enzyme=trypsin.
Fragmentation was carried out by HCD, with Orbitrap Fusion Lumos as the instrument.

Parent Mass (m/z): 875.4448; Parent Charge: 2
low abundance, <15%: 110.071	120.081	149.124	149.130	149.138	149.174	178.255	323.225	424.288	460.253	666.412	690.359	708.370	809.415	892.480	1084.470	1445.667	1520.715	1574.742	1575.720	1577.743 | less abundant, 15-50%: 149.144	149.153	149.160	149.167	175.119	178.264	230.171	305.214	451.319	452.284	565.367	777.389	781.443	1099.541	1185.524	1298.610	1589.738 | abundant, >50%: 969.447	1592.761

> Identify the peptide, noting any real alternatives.
1. (+304.21)-FITDC(+57.02)TGLFSER (very strong, 99%)

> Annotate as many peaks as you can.
120.081 is Imm-F | 175.119 is y1 | 305.214 is whole tag | 424.288 is a1 | 452.284 is b1 | 565.367 is b2 | 666.412 is b3 | 690.359 is y6-H2O | 708.370 is y6 | 781.443 is b4 | 809.415 is y7 | 969.447 is y8 | 1084.470 is y9 | 1099.541 is b7 | 1185.524 is y10 | 1298.610 is y11